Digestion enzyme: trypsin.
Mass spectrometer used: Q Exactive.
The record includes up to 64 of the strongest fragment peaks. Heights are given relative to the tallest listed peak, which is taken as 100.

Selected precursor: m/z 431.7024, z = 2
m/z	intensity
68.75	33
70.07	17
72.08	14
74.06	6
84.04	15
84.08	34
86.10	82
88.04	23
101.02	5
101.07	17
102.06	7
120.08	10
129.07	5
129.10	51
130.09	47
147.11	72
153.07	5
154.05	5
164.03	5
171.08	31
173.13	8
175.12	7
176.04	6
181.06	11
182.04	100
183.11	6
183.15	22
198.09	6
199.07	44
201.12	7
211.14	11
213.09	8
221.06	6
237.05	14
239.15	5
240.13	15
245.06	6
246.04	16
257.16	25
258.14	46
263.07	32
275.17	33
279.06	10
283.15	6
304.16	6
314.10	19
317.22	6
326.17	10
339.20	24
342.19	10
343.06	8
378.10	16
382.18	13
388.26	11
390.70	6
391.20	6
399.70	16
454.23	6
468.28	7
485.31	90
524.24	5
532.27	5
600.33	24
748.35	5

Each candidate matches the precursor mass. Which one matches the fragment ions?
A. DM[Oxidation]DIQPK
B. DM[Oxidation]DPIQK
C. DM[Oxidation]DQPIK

(B)
Tally of matched b and y ions: 5 for A, 7 for B and 5 for C.

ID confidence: very strong
Assignments: 485.31 is y4; 86.10 is imm(L/I); 147.11 is y1; 129.10 is y1-H2O; 130.09 is y1-NH3; 258.14 is y2-NH3; 199.07 is b2-CH4SO; 84.08 is imm(K-NH3); 275.17 is y2; 263.07 is b2; 257.16 is y2-H2O; 600.33 is y5; 339.20 is int PIQ; 88.04 is a1; 183.15 is int PI-CO; 314.10 is b3-CH4SO; 70.07 is imm(P); 101.07 is imm(Q); 378.10 is b3; 399.70 is prec-CH4SO 2+; 84.04 is imm(Q-NH3); 211.14 is int PI; 388.26 is y3; 326.17 is int DPI; 213.09 is int DP; 468.28 is y4-NH3; 454.23 is int DPIQ; 245.06 is b2-H2O; 524.24 is b5-CH4SO